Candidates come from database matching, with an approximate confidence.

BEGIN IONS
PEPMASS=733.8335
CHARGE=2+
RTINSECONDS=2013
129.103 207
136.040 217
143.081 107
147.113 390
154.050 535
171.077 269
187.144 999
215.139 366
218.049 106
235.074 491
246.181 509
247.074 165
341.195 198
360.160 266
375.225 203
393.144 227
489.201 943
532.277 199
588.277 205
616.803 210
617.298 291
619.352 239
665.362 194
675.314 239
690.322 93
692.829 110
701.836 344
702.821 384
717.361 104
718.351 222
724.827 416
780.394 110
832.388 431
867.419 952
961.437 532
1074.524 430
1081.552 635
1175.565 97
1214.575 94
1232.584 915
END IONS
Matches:
* SM[Oxidation]GTLENTFEGHK (confident, 99%)
Modifications: oxidation on M2
Formula: C61H95N17O23S
Precursor error: +1.2 ppm
Bond coverage: 10 of 12
From protein: Mis18-binding protein 1 (MIS18BP1, Q6P0N0)
Protein positions: 695-707
Organism: Homo sapiens
Observed mass: 1465.652 Da
Fragment assignments:
129.103 → y(1)-H2O
147.113 → y(1)
171.077 → b(2)-CH4SO
235.074 → b(2)
341.195 → y(3)
393.144 → b(4)
588.277 → y(10)²⁺
616.803 → y(11)²⁺
617.298 → y(5)
690.322 → y(12)²⁺
701.836 → prec-CH4SO²⁺
718.351 → y(6)
724.827 → prec-H2O²⁺
832.388 → y(7)
961.437 → y(8)
1074.524 → y(9)
1175.565 → y(10)
1214.575 → y(11)-H2O
1232.584 → y(11)

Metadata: The sample is from Homo sapiens. The sample: strain: U2OS; treatment: hydroxyurea; time: 24 h; extract: His10-SUMO-2 conjugate purification (denaturing). Proteolytic enzyme: trypsin. The method of fragmentation was HCD.